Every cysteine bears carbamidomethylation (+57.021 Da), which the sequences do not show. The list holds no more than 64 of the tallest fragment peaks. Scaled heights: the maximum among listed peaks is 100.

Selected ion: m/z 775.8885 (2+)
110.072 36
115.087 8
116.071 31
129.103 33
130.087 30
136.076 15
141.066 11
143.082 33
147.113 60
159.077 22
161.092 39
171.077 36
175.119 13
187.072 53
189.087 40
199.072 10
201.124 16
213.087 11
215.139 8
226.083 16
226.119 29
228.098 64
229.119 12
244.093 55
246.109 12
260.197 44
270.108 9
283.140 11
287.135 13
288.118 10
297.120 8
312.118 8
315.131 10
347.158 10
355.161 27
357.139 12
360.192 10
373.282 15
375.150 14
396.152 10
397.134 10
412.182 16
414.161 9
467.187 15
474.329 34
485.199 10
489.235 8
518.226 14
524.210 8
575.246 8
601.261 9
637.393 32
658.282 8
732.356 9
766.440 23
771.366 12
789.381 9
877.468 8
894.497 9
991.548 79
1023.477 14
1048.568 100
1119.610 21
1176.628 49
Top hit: STGEGAGPQEYTLLK 0.99
Modified residues: none | Chemical formula: C67H107N17O25 | Calculated monoisotopic mass: 1549.7624 Da | Precursor mass error: +0.0 ppm | Bond coverage: 13 of 14 | Measured neutral mass: 1549.762 Da | Stretches of unproven order: S1-T2
Fragment matches:
129.103 y1-H2O
130.087 y1-NH3
136.076 Y immonium
141.066 int. TG-H2O
147.113 y1
159.077 int. TG
161.092 a2
171.077 b2-H2O
187.072 int. GE
189.087 b2
215.139 int. TL
226.083 int. GEG-H2O
226.119 int. PQ
228.098 b3-H2O
244.093 int. GEG
246.109 b3
260.197 y2
270.108 int. TGE-H2O
283.140 int. GPQ
288.118 int. TGE
315.131 int. GEGA
347.158 a4
355.161 int. PQE
357.139 b4-H2O
373.282 y3
375.150 b4
412.182 int. GPQE
414.161 b5-H2O
474.329 y4
485.199 b6-H2O
518.226 int. PQEY
637.393 y5
732.356 int. PQEYTL
766.440 y6
877.468 y7-NH3
894.497 y7
991.548 y8
1048.568 y9
1119.610 y10
1176.628 y11

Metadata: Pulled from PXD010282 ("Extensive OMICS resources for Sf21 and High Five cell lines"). Organisms in this study: Spodoptera frugiperda and Trichoplusia ni. Digestion was done with trypsin. Note that fragments of known charge are reported as if singly charged.